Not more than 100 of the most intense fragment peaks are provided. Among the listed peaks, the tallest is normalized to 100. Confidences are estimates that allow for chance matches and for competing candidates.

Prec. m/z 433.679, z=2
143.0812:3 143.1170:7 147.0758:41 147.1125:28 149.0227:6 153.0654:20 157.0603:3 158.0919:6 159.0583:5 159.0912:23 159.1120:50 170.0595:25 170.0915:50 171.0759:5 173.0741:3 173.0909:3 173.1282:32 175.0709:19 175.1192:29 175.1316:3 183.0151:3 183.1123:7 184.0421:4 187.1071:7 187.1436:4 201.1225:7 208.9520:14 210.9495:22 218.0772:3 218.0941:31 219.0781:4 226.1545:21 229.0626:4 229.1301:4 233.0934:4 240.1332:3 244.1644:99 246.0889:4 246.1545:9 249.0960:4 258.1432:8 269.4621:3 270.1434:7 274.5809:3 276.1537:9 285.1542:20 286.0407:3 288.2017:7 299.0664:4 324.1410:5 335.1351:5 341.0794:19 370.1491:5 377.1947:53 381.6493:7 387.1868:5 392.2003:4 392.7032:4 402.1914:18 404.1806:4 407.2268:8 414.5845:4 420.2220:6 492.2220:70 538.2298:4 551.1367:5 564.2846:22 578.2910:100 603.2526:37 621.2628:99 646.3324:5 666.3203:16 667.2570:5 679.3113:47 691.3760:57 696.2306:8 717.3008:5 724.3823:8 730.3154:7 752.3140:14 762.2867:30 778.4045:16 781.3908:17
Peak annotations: 175.12 is y1 +R | 246.15 is y2 +A | 377.19 is y3 +M | 492.22 is y4 +D | 621.26 is y5 +E | 246.09 is b2 +NM | 158.09 is y1-NH3 | 229.13 is y2-NH3 | 603.25 is y5-H2O | 229.06 is b2-NH3 | 218.09 is a2
Putative peptide: NMEDMAR, 0.99
Modified residues: none; Formula: C32H55N11O13S2; Explained intensity: 25%; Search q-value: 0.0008; Order not shown by the fragments: N1-M2

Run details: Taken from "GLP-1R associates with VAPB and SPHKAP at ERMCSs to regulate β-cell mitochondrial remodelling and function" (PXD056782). Sample origin: Rattus norvegicus. Conditions of this sample: material: beta cell line (insulinoma cells); extract: anti-FLAG co-immunoprecipitate, on-bead tryptic digest. Proteins were proteolysed with trypsin. Which instrument and fragmentation? Q Exactive and HCD.